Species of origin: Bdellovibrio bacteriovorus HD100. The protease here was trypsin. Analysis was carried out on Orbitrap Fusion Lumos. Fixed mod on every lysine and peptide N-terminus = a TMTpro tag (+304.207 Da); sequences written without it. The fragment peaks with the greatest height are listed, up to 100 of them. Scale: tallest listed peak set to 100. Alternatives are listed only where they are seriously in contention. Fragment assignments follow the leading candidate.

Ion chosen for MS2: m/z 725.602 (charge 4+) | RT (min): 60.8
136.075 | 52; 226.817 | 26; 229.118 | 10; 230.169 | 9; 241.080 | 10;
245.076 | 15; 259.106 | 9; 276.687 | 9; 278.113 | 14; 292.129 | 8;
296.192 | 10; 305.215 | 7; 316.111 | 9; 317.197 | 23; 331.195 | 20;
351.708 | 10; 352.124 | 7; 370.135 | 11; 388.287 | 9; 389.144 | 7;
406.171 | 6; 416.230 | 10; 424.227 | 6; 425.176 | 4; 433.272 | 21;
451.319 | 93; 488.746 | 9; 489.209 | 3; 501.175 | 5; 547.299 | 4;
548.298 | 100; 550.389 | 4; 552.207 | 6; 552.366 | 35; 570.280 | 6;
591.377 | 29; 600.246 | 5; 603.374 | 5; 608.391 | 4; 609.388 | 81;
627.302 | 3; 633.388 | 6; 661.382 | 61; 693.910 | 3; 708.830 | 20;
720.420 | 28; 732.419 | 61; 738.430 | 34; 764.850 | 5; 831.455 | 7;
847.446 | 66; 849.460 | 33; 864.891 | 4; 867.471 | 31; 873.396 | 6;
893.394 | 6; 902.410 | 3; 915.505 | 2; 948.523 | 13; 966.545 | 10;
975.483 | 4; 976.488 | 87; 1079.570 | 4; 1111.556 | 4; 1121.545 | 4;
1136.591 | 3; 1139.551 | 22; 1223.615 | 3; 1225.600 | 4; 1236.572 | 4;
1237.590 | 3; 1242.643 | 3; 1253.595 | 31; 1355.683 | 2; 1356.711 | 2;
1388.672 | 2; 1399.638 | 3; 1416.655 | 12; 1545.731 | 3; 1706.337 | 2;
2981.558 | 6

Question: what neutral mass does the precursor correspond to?
In daltons, 2898.379, from (m/z − 1.00728) × 4.

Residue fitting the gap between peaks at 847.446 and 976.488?
The interval measures 129.042 and matches glutamate (E), residue mass 129.043.

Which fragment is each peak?
451.319: y1 +K, 552.366: y2 +T, 276.687: y2(2+), 609.388: y3 +G, 738.430: y4 +E, 867.471: y5 +E, 966.545: y6 +V, 1355.683: y10, 433.272: b1 +Q, 548.298: b2 +D, 661.382: b3 +I, 732.419: b4 +A, 847.446: b5 +D, 976.488: b6 +E, 1139.551: b7 +Y, 1253.595: b8 +N, 1416.655: b9 +Y, 591.377: y3-H2O, 296.192: y3-H2O(2+), 720.420: y4-H2O, 849.460: y5-H2O, 948.523: y6-H2O, 1079.570: y7-H2O, 1136.591: y8-H2O, 1223.615: y9-H2O, 1121.545: b7-H2O, 1236.572: b8-NH3, 1399.638: b9-NH3, 633.388: a3, 1111.556: a7, 1225.600: a8, 229.118: int. DI, 245.076: int. DE, 278.113: int. YN, 292.129: int. YQ, 316.111: int. ADE, 406.171: int. NYQ, 136.075: Imm-Y, 305.215: whole tag

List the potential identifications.
QDIADEYNYQNSGMVEEGTK - 99%

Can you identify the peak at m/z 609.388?
m/z 609.388 corresponds to y3, i.e. the last 3 residues (GTK), charge 1+.

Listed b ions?
b1, b2, b3, b4, b5, b6, b7, b8 and b9.

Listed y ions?
y1, y2, y3, y4, y5, y6 and y10.

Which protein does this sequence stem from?
Penicillin-binding protein activator LpoB (Bd0220, Q6MR79), residues 137 to 156.